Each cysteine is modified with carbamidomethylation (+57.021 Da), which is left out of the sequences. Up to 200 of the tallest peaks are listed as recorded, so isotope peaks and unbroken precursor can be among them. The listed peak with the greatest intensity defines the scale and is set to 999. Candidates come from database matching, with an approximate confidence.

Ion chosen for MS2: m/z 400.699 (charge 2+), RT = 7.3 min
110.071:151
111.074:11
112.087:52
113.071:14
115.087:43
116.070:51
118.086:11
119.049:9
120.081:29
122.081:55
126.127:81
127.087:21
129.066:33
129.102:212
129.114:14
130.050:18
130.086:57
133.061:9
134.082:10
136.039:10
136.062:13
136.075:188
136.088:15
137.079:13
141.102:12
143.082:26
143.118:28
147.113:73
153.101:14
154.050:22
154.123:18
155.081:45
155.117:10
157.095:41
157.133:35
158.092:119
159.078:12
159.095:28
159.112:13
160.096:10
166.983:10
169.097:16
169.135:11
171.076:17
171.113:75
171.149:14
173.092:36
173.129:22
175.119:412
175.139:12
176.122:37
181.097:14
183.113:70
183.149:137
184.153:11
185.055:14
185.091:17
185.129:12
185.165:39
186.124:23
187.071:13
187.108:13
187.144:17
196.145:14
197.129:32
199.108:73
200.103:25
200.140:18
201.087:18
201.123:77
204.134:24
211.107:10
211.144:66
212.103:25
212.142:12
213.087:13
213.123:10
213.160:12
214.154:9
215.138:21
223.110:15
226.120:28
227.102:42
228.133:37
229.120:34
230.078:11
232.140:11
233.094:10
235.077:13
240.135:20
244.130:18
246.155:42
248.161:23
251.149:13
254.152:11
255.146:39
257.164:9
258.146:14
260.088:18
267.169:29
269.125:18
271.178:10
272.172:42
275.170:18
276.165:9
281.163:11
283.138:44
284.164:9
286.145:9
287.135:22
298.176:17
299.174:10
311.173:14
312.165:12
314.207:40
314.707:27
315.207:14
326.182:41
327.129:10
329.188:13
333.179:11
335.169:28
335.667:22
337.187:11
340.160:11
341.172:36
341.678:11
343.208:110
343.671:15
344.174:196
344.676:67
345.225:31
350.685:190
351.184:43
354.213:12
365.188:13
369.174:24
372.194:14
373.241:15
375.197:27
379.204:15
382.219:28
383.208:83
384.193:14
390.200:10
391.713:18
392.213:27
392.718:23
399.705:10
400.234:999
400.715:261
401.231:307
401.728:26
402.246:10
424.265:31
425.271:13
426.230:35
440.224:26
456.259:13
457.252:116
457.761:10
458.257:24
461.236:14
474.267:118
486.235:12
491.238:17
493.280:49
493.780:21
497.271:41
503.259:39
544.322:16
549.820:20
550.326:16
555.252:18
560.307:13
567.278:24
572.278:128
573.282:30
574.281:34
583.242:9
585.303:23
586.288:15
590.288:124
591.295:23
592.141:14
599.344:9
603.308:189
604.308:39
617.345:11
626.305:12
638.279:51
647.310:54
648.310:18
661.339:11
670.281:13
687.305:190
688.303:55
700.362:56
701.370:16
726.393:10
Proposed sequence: LDDNPAR (confidence 99%)
Share of listed intensity explained: 19%
Precursor neutral mass: 799.383 Da
Residues whose order the peaks leave open: none
Assigned peaks: y1 175.119, y2 246.155, y3 343.208, y4 457.252, y5 572.278, y6 687.305, b2 229.120, y1-NH3 158.092, y3-NH3 326.182, y4-NH3 440.224, y5-NH3 555.252, y6-NH3 670.281, b2-H2O 211.107, a2 201.123, internal NPA 283.138, internal DNP 327.129, R-NH3 immonium 112.087, R immonium 129.114, y1-NH3 isotope 159.095, y1 isotope 176.122, y4 isotope 458.257, y5 isotope 573.282, y6 isotope 688.303

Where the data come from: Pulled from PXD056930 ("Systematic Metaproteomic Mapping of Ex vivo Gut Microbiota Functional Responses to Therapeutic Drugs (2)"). Sample details: organism: human gut metagenome; material: feces (ex vivo cultured gut microbiota). Enzymatic digestion was performed using trypsin. Spectra were acquired by HCD fragmentation; the instrument was Orbitrap Exploris 480.